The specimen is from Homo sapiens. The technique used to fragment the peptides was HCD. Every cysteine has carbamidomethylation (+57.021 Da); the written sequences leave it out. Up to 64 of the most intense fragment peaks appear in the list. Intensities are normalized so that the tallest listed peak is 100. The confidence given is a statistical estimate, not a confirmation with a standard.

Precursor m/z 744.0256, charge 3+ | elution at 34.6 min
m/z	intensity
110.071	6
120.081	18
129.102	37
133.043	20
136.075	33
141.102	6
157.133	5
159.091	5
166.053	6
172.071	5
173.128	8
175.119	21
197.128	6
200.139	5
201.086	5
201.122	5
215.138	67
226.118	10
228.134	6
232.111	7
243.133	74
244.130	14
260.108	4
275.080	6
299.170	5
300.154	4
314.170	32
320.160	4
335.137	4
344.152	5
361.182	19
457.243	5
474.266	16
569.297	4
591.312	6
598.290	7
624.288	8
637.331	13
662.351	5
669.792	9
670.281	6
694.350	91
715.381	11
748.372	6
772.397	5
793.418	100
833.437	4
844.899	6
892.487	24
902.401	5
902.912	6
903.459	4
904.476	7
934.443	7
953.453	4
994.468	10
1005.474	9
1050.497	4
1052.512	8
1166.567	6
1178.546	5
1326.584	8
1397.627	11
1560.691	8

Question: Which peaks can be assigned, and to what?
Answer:
y1 +R 175.12
y3 +GE 361.18
y4 +I 474.27
y5 +Y 637.33
y6 +G 694.35
y7 +V 793.42
y8 +V 892.49
y9 +C 1052.51
y10 +N 1166.57
y11 +C 1326.58
y12 +A 1397.63
y13 +Y 1560.69
y14++ +K 844.90
y15++ +D 902.40
y17++ +AL 994.47
b2 +IE 243.13
b3 +A 314.17
b7 833.44
b8 +A 904.48
b10 +CN 1178.55
b11++ +C 669.79
y3-NH3 344.15
y4-NH3 457.24
a2 215.14
int EA 201.09
int CV-CO 232.11
int DK 244.13
int CV 260.11
int CN 275.08
int ALD 300.15
int VGY 320.16
Imm-C(cam) 133.04
Imm-Y 136.08

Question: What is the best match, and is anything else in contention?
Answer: IEALDKYACNCVVGYIGER
Assignment confidence: 99%

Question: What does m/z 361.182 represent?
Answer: Ion y3 is the peak at m/z 361.182: the last 3 residues (GER), charge 1+.

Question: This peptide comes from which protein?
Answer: Pro-epidermal growth factor (EGF, P01133), residues 993 to 1011.

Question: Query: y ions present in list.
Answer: y1, y3, y4, y5, y6, y7, y8, y9, y10, y11, y12, y13, y14, y15 and y17.